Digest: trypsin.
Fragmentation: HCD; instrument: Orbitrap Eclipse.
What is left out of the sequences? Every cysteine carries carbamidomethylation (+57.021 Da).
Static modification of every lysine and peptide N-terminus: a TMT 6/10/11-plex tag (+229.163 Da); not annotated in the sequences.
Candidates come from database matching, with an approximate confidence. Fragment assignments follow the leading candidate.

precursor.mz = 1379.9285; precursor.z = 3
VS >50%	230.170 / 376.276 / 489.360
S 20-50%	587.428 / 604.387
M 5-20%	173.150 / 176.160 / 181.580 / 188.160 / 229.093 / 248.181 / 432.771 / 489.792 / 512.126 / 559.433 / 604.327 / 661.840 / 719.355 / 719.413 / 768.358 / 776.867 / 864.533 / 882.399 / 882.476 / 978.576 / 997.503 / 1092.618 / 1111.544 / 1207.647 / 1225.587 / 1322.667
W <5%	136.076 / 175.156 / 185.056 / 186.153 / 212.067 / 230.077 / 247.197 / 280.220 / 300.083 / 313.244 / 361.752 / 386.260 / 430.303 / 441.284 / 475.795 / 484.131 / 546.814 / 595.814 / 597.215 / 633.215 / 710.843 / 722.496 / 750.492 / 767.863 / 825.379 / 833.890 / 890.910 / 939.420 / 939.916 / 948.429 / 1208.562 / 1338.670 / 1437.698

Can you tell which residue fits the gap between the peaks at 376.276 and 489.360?
A residue mass of 113.084, that of leucine or isoleucine (L/I), matches the observed gap of 113.084.

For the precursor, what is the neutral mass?
Applying (m/z − 1.00728) × 3 yields 4136.764 Da.

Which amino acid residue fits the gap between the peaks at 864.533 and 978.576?
The gap is 114.043, which matches asparagine (N), residue mass 114.043.

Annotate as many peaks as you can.
376.276: y(1) +K
489.360: y(2) +I
604.387: y(3) +D
719.413: y(4) +D
882.476: y(5) +Y
997.503: y(6) +D
1111.544: y(7) +N
1225.587: y(8) +N
1338.670: y(9) +L
587.428: b(1) +K
750.492: b(2) +Y
864.533: b(3) +N
432.771: b(3)^2
978.576: b(4) +N
489.792: b(4)^2
1092.618: b(5) +N
546.814: b(5)^2
1207.647: b(6) +D
604.327: b(6)^2
1322.667: b(7) +D
661.840: b(7)^2
1437.698: b(8) +D
719.355: b(8)^2
776.867: b(9)^2 +D
833.890: b(10)^2 +N
890.910: b(11)^2 +N
1208.562: y(8)-NH3
595.814: b(6)-NH3^2
710.843: b(8)-NH3^2
767.863: b(9)-H2O^2
768.358: b(9)-NH3^2
825.379: b(10)-NH3^2
882.399: b(11)-NH3^2
939.420: b(12)-NH3^2
559.433: a(1)
722.496: a(2)
229.093: int(NN)
230.077: int(ND)
136.076: immonium Y
230.170: tag ion
939.916: b(12)-NH3^2 M+1

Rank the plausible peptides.
KYNNNDDDDNNNIS(+79.97)DDS(+79.97)DLLNNDYDDIK
P(correct): 0.99

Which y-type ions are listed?
y1, y2, y3, y4, y5, y6, y7, y8 and y9.